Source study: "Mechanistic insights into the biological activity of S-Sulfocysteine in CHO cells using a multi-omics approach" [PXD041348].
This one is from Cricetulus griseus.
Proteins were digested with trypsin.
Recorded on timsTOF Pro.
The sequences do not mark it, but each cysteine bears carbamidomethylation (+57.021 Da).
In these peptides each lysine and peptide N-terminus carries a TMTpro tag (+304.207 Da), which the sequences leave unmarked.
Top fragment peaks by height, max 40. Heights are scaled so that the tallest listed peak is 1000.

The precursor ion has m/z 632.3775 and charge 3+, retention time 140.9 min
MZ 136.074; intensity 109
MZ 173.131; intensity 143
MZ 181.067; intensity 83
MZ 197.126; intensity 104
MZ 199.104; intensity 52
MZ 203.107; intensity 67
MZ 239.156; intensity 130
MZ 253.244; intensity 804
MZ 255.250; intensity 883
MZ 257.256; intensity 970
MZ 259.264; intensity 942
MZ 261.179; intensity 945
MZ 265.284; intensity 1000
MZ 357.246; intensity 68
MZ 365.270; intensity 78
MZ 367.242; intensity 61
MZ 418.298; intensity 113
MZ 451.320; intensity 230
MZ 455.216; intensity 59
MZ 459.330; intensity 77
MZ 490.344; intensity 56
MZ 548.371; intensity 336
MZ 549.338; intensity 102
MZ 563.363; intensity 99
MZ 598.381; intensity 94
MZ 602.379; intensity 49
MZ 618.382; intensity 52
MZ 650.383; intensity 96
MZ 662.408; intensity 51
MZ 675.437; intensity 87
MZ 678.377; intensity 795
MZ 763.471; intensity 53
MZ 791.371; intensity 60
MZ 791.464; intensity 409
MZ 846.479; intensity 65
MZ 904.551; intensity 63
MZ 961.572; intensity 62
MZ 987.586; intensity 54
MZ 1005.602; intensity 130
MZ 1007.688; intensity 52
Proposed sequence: LMEIITVENPK, 0.99
Molecular formula: C73[13C]14H149N15[15N]4O24S
Bond coverage: 9 of 10
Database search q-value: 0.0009
Observed mass: 1894.111 Da
Identified fragments:
MZ 136.074; intensity 109; annotation unassigned
MZ 173.131; intensity 143; annotation unassigned
MZ 181.067; intensity 83; annotation unassigned
MZ 197.126; intensity 104; annotation unassigned
MZ 199.104; intensity 52; annotation unassigned
MZ 203.107; intensity 67; annotation unassigned
MZ 239.156; intensity 130; annotation unassigned
MZ 253.244; intensity 804; annotation unassigned
MZ 255.250; intensity 883; annotation unassigned
MZ 257.256; intensity 970; annotation unassigned
MZ 259.264; intensity 942; annotation unassigned
MZ 261.179; intensity 945; annotation unassigned
MZ 265.284; intensity 1000; annotation unassigned
MZ 357.246; intensity 68; annotation unassigned
MZ 365.270; intensity 78; annotation unassigned
MZ 367.242; intensity 61; annotation unassigned
MZ 418.298; intensity 113; annotation b1
MZ 451.320; intensity 230; annotation y1
MZ 455.216; intensity 59; annotation unassigned
MZ 459.330; intensity 77; annotation unassigned
MZ 490.344; intensity 56; annotation unassigned
MZ 548.371; intensity 336; annotation y2
MZ 549.338; intensity 102; annotation b2
MZ 563.363; intensity 99; annotation unassigned
MZ 598.381; intensity 94; annotation unassigned
MZ 602.379; intensity 49; annotation unassigned
MZ 618.382; intensity 52; annotation unassigned
MZ 650.383; intensity 96; annotation a3
MZ 662.408; intensity 51; annotation y3
MZ 675.437; intensity 87; annotation unassigned
MZ 678.377; intensity 795; annotation b3
MZ 763.471; intensity 53; annotation a4
MZ 791.371; intensity 60; annotation unassigned
MZ 791.464; intensity 409; annotation b4
MZ 846.479; intensity 65; annotation unassigned
MZ 904.551; intensity 63; annotation b5
MZ 961.572; intensity 62; annotation unassigned
MZ 987.586; intensity 54; annotation b6-H2O
MZ 1005.602; intensity 130; annotation b6
MZ 1007.688; intensity 52; annotation unassigned